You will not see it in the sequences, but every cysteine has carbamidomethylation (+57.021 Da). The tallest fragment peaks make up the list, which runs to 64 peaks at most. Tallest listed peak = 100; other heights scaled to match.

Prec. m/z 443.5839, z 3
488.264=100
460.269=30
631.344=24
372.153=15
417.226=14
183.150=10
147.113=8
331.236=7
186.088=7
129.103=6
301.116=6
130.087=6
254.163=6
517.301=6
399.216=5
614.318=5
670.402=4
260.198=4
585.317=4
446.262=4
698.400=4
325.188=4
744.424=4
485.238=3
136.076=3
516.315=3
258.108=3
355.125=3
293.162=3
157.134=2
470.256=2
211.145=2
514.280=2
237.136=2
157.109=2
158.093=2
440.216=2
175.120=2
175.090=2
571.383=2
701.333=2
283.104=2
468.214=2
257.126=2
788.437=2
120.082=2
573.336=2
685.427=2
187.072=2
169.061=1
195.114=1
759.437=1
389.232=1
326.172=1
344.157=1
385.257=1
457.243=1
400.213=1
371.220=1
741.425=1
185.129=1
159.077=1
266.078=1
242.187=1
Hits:
1) RPYAPINAN(+0.98)AIK	0.99
Chemical formula: C60H97N17O17
Calculated monoisotopic mass: 1327.7248 Da
Error: +3.8 ppm
Explained intensity: 86%
Bonds covered: 10 of 11
Source protein: Metastasis-associated protein MTA2 (MTA2, O94776)
Annotated peaks: 129.103 = y1-H2O, 130.087 = y1-NH3, 136.076 = immonium Y, 147.113 = y1, 157.134 = internal AI-CO, 158.093 = internal NA-CO, 159.077 = internal AN(+0.98)-CO, 183.150 = internal PI-CO, 185.129 = internal AI, 186.088 = internal NA, 187.072 = internal AN(+0.98), 211.145 = internal PI, 237.136 = b2-NH3, 242.187 = y2-H2O, 254.163 = b2, 258.108 = internal AN(+0.98)A, 260.198 = y2, 293.162 = b5^2, 301.116 = internal NAN(+0.98), 325.188 = internal PIN, 331.236 = y3, 372.153 = internal NAN(+0.98)A, 389.232 = a3, 399.216 = b3-H2O, 417.226 = b3, 446.262 = y4, 460.269 = a4, 470.256 = b4-H2O, 488.264 = b4, 517.301 = y5, 585.317 = b5, 614.318 = y6-NH3, 631.344 = y6, 670.402 = a6, 698.400 = b6, 744.424 = y7

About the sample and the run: The sample material stems from Homo sapiens. Enzyme used for proteolysis: trypsin. Fragmentation | HCD.